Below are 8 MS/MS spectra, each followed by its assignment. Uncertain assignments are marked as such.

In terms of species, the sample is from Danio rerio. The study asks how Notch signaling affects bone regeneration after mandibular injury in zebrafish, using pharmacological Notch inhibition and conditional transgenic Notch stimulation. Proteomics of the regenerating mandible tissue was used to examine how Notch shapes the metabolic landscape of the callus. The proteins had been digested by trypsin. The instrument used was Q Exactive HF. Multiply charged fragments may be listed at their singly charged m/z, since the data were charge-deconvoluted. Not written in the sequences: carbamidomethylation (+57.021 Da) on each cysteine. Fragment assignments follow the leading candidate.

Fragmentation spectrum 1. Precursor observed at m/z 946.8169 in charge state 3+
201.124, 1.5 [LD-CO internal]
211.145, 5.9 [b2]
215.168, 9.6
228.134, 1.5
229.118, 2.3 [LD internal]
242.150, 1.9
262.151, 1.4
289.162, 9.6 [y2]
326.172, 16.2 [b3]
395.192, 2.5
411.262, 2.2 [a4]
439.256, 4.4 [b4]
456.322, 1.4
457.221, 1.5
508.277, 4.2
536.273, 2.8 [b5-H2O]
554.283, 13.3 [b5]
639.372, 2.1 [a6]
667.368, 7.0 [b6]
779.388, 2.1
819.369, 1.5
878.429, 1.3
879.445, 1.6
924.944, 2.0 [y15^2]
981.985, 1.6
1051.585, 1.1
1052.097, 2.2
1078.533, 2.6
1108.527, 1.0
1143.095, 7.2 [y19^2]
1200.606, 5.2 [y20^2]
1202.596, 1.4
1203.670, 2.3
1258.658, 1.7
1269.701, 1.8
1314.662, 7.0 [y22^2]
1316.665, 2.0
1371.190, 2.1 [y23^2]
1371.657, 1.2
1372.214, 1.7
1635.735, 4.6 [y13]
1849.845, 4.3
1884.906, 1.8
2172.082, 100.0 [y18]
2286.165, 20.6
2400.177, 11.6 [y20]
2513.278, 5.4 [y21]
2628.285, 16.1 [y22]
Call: PLDLDLPIIGRPPPVCSWFFNDNR
Match confidence: 0.90
Elemental formula: C131H196N34O35S; Intensity explained: 75%; Order not fixed by the main ion series: P7-I9, G10-R11, P12-D22, N23-R24

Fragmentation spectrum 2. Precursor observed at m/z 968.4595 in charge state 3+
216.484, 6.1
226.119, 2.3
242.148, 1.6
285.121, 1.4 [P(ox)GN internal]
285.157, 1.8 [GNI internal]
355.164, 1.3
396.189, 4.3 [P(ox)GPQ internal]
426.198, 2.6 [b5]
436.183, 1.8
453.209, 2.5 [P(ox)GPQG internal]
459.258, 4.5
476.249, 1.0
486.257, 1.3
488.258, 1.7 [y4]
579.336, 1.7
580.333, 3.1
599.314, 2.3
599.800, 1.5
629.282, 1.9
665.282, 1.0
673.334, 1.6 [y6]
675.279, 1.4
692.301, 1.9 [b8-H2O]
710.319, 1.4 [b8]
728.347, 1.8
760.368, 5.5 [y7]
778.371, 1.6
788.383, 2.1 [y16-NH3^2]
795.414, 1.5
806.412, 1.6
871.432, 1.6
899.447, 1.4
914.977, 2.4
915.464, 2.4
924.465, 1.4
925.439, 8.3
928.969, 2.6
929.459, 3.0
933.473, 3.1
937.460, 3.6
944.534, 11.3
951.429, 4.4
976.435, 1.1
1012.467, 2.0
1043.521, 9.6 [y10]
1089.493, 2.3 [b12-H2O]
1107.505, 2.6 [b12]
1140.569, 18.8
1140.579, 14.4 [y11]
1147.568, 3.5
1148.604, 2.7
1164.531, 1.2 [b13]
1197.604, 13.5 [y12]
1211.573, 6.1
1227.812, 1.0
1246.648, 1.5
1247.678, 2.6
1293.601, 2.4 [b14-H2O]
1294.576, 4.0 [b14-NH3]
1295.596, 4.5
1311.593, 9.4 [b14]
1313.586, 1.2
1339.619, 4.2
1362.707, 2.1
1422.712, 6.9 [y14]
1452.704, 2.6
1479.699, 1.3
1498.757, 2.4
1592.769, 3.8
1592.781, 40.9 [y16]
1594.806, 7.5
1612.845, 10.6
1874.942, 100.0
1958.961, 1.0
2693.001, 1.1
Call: GPP(ox)GTP(ox)GNP(ox)GNIGFP(ox)GPQGPP(ox)GLSGQQGQR
Match confidence: 0.35
Other contenders: something else, 0.65

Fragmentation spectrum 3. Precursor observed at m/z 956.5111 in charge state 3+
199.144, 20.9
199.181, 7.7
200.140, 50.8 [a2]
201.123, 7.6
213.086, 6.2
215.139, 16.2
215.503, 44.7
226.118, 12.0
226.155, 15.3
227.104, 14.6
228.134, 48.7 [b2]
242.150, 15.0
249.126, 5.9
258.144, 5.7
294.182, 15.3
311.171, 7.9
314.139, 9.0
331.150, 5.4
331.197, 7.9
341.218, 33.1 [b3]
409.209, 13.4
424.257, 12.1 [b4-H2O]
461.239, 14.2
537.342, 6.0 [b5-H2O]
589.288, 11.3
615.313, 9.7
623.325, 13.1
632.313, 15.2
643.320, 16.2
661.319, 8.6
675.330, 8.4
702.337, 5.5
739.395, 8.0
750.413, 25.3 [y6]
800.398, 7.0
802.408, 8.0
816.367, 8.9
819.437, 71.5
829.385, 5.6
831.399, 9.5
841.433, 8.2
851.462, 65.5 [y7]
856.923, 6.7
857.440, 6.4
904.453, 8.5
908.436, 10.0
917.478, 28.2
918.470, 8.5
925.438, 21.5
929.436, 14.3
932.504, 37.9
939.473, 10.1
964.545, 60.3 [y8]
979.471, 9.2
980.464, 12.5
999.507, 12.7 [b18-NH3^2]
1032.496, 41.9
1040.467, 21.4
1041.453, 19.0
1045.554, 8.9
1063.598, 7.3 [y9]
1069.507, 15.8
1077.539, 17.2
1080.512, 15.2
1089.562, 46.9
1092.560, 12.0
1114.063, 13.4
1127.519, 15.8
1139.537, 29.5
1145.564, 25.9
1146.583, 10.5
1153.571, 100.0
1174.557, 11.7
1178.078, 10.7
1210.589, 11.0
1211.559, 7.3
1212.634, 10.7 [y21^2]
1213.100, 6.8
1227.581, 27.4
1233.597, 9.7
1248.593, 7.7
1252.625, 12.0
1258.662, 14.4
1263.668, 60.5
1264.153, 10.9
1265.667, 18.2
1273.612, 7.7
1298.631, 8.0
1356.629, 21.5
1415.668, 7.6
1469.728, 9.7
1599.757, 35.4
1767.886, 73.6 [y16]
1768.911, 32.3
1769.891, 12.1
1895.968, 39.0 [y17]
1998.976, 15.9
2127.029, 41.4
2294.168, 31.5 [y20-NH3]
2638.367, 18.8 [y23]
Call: NLITLQWTKPQYDGGSVITGYIIER via the M+2 peak
Match confidence: 0.90
Elemental formula: C131H205N33O39; Intensity explained: 26%; Order not fixed by the main ion series: N1-L2, L5-T8, P10-S16, G20-R25

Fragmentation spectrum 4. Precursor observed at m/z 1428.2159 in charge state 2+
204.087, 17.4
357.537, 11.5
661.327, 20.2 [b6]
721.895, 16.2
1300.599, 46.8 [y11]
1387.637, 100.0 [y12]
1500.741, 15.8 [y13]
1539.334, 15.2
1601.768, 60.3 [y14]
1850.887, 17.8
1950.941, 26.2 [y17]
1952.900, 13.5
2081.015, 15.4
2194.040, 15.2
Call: ANFTNIIETTFTISGLTQEASYEFR via the M+2 peak
Match confidence: 0.90
Elemental formula: C128H193N31O43; Intensity explained: 69%; Order not fixed by the main ion series: A1-I6, I7-E8, T9-F11, G15-R25

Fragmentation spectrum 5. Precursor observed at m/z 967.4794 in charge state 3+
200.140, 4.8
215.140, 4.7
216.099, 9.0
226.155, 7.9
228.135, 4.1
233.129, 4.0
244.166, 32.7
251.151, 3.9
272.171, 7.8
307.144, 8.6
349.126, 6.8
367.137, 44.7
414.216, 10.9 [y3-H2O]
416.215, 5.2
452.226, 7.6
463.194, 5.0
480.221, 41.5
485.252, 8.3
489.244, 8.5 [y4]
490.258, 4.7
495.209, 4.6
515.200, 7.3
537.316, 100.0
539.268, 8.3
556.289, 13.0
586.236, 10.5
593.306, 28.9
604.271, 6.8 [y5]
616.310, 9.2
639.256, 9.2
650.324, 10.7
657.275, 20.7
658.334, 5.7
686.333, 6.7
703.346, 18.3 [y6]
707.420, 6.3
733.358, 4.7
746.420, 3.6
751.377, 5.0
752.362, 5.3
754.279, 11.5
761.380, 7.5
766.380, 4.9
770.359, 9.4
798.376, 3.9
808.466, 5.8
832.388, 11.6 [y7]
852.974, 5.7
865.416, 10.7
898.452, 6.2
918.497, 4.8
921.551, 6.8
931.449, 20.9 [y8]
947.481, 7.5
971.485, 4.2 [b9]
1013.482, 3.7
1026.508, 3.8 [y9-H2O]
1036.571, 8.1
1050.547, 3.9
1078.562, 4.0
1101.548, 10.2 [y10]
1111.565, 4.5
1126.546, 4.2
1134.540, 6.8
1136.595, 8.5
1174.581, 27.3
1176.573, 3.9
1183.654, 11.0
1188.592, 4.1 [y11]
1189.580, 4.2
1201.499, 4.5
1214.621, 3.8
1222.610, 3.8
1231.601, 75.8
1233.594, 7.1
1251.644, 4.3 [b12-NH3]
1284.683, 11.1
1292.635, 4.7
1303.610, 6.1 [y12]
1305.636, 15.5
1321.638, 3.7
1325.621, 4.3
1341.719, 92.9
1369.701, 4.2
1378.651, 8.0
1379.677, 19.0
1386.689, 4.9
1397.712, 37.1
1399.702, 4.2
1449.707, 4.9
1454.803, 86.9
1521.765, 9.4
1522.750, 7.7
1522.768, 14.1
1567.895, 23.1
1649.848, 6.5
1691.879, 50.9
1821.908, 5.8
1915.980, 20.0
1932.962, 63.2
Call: EVQSLQSQALALAQEDSGIVEVDGEQR via the M+1 peak
Match confidence: 0.65
Other contenders: EVQSLQSQALALAQ(deam)EDSGIVEVDGEQR, 0.05; something else, 0.30
Deamidation and a 13C precursor both add about 1 Da.

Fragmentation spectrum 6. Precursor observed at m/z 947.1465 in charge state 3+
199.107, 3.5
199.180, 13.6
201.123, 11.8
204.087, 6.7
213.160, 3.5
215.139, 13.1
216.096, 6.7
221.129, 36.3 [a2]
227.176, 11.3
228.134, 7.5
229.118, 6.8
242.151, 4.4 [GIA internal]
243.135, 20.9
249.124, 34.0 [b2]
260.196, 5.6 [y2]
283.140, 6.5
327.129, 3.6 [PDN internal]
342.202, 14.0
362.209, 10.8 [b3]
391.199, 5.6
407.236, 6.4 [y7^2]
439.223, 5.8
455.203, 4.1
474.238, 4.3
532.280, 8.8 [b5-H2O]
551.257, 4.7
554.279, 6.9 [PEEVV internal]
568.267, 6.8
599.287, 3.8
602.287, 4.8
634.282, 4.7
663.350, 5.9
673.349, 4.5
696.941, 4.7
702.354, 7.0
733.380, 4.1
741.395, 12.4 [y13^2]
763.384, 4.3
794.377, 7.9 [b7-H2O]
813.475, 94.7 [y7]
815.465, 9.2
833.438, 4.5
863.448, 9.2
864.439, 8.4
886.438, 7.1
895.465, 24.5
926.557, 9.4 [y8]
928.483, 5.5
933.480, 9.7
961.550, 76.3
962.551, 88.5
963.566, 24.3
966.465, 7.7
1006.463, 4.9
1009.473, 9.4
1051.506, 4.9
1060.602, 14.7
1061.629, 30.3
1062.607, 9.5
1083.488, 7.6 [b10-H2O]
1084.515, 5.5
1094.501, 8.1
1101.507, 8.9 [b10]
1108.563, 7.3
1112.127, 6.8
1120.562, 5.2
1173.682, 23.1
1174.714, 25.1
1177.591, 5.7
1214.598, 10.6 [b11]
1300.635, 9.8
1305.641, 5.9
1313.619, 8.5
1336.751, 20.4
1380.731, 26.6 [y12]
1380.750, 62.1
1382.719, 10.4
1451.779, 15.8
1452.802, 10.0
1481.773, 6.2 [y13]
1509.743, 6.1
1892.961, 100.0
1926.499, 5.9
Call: TFITSDFMTGIAATPDNQIPEEVVLK via the M+2 peak
Match confidence: 0.90
Elemental formula: C127H201N29O42S; Intensity explained: 25%; Order not fixed by the main ion series: T1-F2, T4-G10, P15-Q18, P20-V24, L25-K26

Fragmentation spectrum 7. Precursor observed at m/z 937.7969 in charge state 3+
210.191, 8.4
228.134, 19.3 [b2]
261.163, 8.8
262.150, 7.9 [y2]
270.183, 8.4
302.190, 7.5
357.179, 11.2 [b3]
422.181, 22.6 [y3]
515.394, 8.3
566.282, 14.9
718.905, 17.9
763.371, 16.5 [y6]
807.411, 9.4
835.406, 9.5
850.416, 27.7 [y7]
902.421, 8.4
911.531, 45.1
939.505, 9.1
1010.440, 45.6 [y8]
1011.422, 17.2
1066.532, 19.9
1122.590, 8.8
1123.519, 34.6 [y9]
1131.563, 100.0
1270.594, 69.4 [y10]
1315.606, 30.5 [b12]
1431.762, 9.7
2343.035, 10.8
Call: VQESLSADELQDLLFLCSDLLCSR
Match confidence: 0.90
Elemental formula: C119H195N31O43S2; Intensity explained: 47%; Order not fixed by the main ion series: V1-Q2, S4-D12, D19-L21, S23-R24

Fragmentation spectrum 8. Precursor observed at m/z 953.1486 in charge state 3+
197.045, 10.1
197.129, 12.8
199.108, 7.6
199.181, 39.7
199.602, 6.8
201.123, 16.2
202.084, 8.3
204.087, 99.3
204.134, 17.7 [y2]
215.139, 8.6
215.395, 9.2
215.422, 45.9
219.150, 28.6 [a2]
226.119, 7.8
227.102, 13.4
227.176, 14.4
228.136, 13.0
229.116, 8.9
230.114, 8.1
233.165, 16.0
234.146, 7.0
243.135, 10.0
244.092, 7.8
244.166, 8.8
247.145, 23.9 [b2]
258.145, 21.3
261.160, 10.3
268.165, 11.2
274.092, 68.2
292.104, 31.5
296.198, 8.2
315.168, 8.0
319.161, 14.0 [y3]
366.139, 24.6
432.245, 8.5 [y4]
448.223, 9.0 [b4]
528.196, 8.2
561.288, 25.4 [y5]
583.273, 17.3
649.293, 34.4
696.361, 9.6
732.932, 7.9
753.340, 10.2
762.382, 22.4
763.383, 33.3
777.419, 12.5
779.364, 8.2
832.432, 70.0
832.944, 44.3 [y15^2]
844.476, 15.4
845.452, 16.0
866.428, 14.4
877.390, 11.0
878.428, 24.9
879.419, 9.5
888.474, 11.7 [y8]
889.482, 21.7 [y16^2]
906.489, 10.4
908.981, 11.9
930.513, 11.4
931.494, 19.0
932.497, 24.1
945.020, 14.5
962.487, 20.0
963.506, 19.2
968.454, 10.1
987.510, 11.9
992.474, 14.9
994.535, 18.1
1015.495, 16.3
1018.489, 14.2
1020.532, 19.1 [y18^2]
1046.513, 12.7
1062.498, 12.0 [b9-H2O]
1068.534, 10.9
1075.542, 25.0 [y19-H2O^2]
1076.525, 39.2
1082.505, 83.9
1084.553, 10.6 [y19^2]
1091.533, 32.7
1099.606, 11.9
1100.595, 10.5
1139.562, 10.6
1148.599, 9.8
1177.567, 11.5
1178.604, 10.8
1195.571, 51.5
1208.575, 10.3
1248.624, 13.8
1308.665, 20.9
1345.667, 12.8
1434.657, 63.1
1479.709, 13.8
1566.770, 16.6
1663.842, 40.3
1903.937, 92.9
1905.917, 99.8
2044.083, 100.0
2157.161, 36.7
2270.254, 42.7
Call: VFNSLEQDFLPNDSHLIN(deam)LVEIDGK
Match confidence: 0.80
Other contenders: VFNSLEQDFLPN(deam)DSHLINLVEIDGK, 0.05; something else, 0.15
These differ only in where the modification sits.